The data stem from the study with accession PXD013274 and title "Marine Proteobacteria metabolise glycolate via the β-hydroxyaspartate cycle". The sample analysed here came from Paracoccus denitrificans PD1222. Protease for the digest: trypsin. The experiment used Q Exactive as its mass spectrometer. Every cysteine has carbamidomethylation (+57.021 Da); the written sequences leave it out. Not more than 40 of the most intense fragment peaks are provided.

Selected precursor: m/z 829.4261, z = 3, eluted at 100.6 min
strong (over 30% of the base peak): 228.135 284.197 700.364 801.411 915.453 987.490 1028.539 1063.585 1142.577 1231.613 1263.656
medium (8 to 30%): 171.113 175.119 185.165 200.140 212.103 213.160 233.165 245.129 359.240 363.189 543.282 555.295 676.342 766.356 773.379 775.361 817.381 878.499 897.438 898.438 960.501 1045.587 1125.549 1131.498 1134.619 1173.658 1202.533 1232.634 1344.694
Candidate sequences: {"AVFDSRPVDPFLNLNTPEDLAR": "very high, 99%"}
Modifications: none
Elemental formula: C111H172N30O35
Explained intensity: 60%
Bond coverage: 11 of 21
Protein: Molybdenum cofactor guanylyltransferase (mobA, A1AY05)
Location: 174-195
Neutral mass: 2485.256 Da
Peak assignments:
m/z 700.364: y6
m/z 915.453: y8
m/z 987.490: b9
m/z 801.411: y7
m/z 1142.577: y10
m/z 1231.613: b11
m/z 228.135: int(LN)
m/z 1028.539: y9
m/z 200.140: int(LN-CO)
m/z 359.240: y3
m/z 898.438: y8-H2O iso1
m/z 175.119: y1
m/z 897.438: y8-H2O
m/z 171.113: b2
m/z 1125.549: y10-NH3
m/z 676.342: b6
m/z 245.129: int(PF)
m/z 1344.694: b12